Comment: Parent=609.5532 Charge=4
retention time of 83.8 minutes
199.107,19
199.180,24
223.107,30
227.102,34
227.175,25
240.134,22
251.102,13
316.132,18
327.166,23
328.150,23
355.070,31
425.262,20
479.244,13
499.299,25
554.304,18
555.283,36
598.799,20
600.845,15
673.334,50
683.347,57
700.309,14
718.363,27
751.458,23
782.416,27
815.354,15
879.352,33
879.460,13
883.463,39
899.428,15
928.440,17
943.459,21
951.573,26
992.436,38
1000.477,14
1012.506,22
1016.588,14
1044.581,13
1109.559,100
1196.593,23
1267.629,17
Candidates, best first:
1. ASAKPM[Oxidation]APETPAASPETVEEHIR - 99%
Mods: oxidation on M6
Theoretical neutral mass: 2434.1798 Da
Precursor mass error: +1.6 ppm
Matched intensity: 62%
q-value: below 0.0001
Protein's organism: Chlorobaculum tepidum
Observed mass: 2434.184 Da
Order not fixed by the main ion series: A1-A7, P8-E9, P11-A12, H21-R23
Annotated peaks: 1109.559 y9, 683.347 y5, 673.334 b7, 883.463 y7, 555.283 y9++, 227.102 int. PE, 782.416 y6, 718.363 y13++, 327.166 int. PAAS, 328.150 int. PET, 1196.593 y10, 240.134 int. PAA, 1012.506 y8, 598.799 y10++, 425.262 y3, 199.107 int. TP, 316.132 int. PM[Oxidation]A, 554.304 y4, 1267.629 y11, 899.428 b9, 1000.477 b10, 479.244 y13+++

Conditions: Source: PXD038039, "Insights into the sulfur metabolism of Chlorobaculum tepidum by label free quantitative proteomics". This one is from Chlorobaculum tepidum TLS. Conditions of this sample: material: whole cell lysate; time: 40 hours post incubation. Peptides were generated by digestion with trypsin. Fragmentation technique: HCD.